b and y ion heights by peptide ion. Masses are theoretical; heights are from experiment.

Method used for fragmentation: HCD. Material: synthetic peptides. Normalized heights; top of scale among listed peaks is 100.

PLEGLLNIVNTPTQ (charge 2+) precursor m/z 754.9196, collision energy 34
147.076 62 y1
211.144 28 b2
248.124 33 y2
340.187 14 b3
345.177 100 y3
397.208 14 b4
446.225 12 y4
510.292 33 b5
623.376 24 b6
659.336 7 y6
737.419 21 b7
850.503 19 b8
949.572 8 b9
1063.615 4 b10

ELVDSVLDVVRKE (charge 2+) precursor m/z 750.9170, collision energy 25
148.060 44 y1
243.134 74 b2
276.155 15 y2
342.202 17 b3
432.257 35 y3
457.229 19 b4
522.806 25 y9(2+)
531.325 21 y4
544.261 18 b5
580.320 29 y10(2+)
613.343 11 b11(2+)
629.854 78 y11(2+)
630.393 47 y5
643.330 18 b6
677.390 15 b12(2+)
686.396 28 y12(2+)
745.420 62 y6
858.504 100 y7
871.441 12 b8
957.573 31 y8
970.509 11 b9
1044.605 35 y9
1069.578 7 b10
1159.632 62 y10
1225.679 14 b11
1258.700 25 y11

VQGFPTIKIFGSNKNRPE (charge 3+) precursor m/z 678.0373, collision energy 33
148.060 5 y1
228.134 60 b2
245.113 11 y2
285.156 49 b3
401.214 5 y3
422.717 2 y7(2+)
432.224 3 b4
451.228 3 y8(2+)
515.257 13 y4
524.762 8 y9(2+)
581.304 7 y10(2+)
643.352 7 y5
645.352 23 y11(2+)
701.894 15 y12(2+)
743.409 3 b7
752.418 12 y13(2+)
800.944 100 y14(2+)
844.427 8 y7
874.478 10 y15(2+)
894.499 6 b16(2+)
901.449 41 y8
902.989 53 y16(2+)
967.018 5 y17(2+)
1048.517 63 y9
1161.601 39 y10
1289.696 24 y11
1402.780 4 y12
1503.828 4 y13
1600.881 2 y14

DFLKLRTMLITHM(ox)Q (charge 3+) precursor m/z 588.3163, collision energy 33
147.076 100 y1
263.103 79 b2
294.112 65 y2
323.155 1 y5(2+)
376.187 9 b3
387.237 12 b6(2+)
431.171 16 y3
437.761 4 b7(2+)
503.281 7 b8(2+)
504.282 1 b4
532.218 20 y4
559.823 13 b9(2+)
573.792 8 y9(2+)
616.365 7 b10(2+)
617.366 3 b5
630.334 37 y10(2+)
645.302 11 y5
666.889 17 b11(2+)
694.381 70 y11(2+)
735.419 22 b12(2+)
750.923 51 y12(2+)
758.387 8 y6
808.936 4 b13(2+)
824.457 1 y13(2+)
990.475 1 y8
1005.555 2 b8
1118.639 2 b9
1231.723 3 b10
1332.771 4 b11

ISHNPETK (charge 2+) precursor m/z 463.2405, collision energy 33
147.113 37 y1
201.123 13 b2
248.160 80 y2
338.182 21 b3
339.664 4 b6(2+)
363.182 91 y6(2+)
377.203 6 y3
406.698 100 y7(2+)
452.225 30 b4
474.256 91 y4
588.299 71 y5
678.321 11 b6
725.358 31 y6
779.368 3 b7
812.390 51 y7

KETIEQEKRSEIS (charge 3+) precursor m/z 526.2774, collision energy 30
106.050 26 y1
219.134 8 y2
258.145 12 b2
359.193 3 b3
360.206 9 y6(2+)
424.727 2 y7(2+)
472.277 5 b4
488.757 8 y8(2+)
553.278 11 y9(2+)
591.310 7 y5
601.319 7 b5
609.820 11 y10(2+)
660.344 74 y11(2+)
679.849 35 b11(2+)
719.405 10 y6
724.865 100 y12(2+)
736.391 24 b12(2+)
848.447 7 y7
976.506 4 y8
1105.548 3 y9

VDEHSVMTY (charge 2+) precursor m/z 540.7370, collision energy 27
182.081 100 y1
215.103 5 b2
283.129 75 y2
334.156 2 b6(2+)
414.169 4 y3
450.200 8 b8(2+)
481.204 10 b4
568.236 21 b5
667.305 52 b6
798.345 64 b7
866.371 1 y7
899.393 30 b8
981.398 4 y8

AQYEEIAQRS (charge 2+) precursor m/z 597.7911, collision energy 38
200.103 100 b2
262.151 12 y2
363.166 8 b3
390.210 14 y3
461.247 48 y4
492.209 2 b4
574.331 39 y5
703.373 46 y6
832.416 43 y7
995.479 81 y8

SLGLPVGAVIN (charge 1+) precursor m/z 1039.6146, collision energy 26
246.145 6 y2
258.145 8 b3
371.229 9 b4
468.282 4 b5
473.272 5 y5
567.350 14 b6
624.372 7 b7
669.393 100 y7
695.409 25 b8
782.477 4 y8
794.477 45 b9
839.499 6 y9
907.561 20 b10

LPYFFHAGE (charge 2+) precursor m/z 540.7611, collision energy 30
148.060 4 y1
205.082 5 y2
211.144 12 b2
276.119 4 y3
374.207 2 b3
403.205 6 b6(2+)
413.178 14 y4
435.693 2 y7(2+)
484.219 100 y8(2+)
521.276 1 b4
560.246 13 y5
668.344 1 b5
707.315 26 y6
805.403 2 b6
870.378 30 y7
967.431 16 y8

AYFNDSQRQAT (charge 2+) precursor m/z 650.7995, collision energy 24
120.066 30 y1
191.103 21 y2
235.108 100 b2
319.161 9 y3
382.176 29 b3
460.215 15 y8(2+)
475.262 41 y4
491.723 7 b8(2+)
533.749 58 y9(2+)
555.752 40 b9(2+)
591.270 47 b10(2+)
603.321 14 y5
611.246 23 b5
615.281 12 y10(2+)
690.353 43 y6
805.380 48 y7
919.423 94 y8
982.438 14 b8
1066.491 72 y9
1110.496 11 b9